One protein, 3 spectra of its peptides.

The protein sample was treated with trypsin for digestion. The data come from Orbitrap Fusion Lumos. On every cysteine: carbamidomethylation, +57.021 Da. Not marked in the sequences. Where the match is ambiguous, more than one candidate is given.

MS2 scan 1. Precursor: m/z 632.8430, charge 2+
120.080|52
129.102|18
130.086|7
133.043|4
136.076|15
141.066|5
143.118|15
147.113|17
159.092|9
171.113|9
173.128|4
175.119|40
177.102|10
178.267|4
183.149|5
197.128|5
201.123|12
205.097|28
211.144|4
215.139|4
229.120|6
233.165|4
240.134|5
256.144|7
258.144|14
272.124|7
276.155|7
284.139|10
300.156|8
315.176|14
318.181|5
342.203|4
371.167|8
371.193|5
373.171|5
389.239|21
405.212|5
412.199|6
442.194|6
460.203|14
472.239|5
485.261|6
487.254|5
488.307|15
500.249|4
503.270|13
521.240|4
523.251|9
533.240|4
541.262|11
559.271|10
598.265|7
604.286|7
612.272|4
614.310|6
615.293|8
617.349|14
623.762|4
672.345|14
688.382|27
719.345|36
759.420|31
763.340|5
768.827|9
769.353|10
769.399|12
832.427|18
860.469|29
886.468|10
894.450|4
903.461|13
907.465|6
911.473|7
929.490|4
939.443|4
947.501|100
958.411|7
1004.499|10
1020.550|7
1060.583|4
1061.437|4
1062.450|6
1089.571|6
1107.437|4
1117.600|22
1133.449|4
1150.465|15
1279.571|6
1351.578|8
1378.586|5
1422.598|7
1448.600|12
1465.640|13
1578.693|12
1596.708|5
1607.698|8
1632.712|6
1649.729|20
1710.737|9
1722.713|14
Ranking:
* FGISTAAEVLEK, probability 99%
Marked peaks: 120.080 [imm F] | 129.102 [y1-H2O] | 130.086 [y1-NH3] | 147.113 [y1] | 177.102 [a2] | 205.097 [b2] | 258.144 [y2-H2O] | 272.124 [internal AAE] | 276.155 [y2] | 300.156 [internal AEV] | 318.181 [b3] | 342.203 [internal EVL] | 371.193 [internal AAEV] | 373.171 [internal TAAE] | 389.239 [y3] | 405.212 [b4] | 488.307 [y4] | 617.349 [y5] | 688.382 [y6] | 759.420 [y7] | 860.469 [y8] | 929.490 [y9-H2O] | 947.501 [y9] | 1060.583 [y10] | 1117.600 [y11]

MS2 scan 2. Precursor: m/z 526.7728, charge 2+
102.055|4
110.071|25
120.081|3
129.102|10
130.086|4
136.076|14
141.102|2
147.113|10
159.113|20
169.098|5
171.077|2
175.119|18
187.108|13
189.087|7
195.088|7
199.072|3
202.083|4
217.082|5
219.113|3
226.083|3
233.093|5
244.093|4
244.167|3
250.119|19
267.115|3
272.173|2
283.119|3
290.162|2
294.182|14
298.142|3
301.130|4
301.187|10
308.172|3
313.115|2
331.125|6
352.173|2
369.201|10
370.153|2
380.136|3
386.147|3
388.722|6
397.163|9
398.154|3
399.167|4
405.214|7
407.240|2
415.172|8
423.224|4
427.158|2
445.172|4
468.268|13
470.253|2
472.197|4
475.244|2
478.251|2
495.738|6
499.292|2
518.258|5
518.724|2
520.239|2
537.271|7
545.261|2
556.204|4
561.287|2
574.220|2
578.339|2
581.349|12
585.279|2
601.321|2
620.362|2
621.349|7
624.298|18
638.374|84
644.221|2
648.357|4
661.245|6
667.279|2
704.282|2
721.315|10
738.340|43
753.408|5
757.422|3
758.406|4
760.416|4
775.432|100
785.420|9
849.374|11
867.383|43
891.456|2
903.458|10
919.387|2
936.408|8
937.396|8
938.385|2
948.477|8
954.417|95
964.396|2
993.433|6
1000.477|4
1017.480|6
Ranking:
* NYHGLVGHR, probability 99%
Marked peaks: 110.071 [imm H] | 136.076 [imm Y] | 175.119 [y1] | 250.119 [a2] | 308.172 [internal HGL] | 352.173 [y3-NH3] | 369.201 [y3] | 397.163 [b3-H2O] | 407.240 [internal HGLV] | 415.172 [b3] | 468.268 [y4] | 472.197 [b4] | 518.258 [prec-NH3²⁺] | 581.349 [y5] | 585.279 [b5] | 621.349 [y6-NH3] | 638.374 [y6] | 758.406 [y7-NH3] | 775.432 [y7]

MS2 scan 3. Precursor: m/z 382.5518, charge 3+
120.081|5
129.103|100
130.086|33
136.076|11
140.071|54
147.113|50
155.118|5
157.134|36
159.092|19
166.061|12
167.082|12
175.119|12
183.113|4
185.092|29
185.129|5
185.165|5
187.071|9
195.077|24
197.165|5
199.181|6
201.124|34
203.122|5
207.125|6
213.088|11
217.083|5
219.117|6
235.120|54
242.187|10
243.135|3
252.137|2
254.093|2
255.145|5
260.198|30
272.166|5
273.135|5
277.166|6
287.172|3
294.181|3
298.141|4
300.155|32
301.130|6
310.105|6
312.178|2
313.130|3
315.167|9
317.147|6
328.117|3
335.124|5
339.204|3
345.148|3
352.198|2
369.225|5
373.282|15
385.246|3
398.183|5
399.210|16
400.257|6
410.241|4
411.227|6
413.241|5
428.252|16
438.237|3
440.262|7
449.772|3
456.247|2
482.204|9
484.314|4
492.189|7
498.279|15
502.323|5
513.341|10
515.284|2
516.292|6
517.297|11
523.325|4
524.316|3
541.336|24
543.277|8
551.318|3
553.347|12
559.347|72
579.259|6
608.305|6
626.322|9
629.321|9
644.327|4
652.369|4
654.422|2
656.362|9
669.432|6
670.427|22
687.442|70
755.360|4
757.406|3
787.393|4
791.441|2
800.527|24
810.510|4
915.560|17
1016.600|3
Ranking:
* ETDLKGELLK, probability 99%
Marked peaks: 129.103 [y1-H2O] | 130.086 [y1-NH3] | 147.113 [y1] | 213.088 [b2-H2O] | 242.187 [y2-H2O] | 260.198 [y2] | 300.155 [internal GEL] | 315.167 [internal KGE] | 328.117 [b3-H2O] | 373.282 [y3] | 413.241 [internal GELL] | 428.252 [internal LKGE] | 484.314 [y4-H2O] | 502.323 [y4] | 541.336 [y5-H2O] | 559.347 [y5] | 626.322 [b6-H2O] | 644.327 [b6] | 669.432 [y6-H2O] | 687.442 [y6] | 755.360 [b7-H2O] | 800.527 [y7] | 915.560 [y8] | 1016.600 [y9]

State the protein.
Protein disulfide-isomerase (g.28161, A0A1B6EMG6, Cuerna arida).

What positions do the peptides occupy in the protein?
ETDLKGELLK (158-167), FGISTAAEVLEK (178-189), NYHGLVGHR (231-239).

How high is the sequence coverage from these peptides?
6% of the protein: 31 of 487 residues.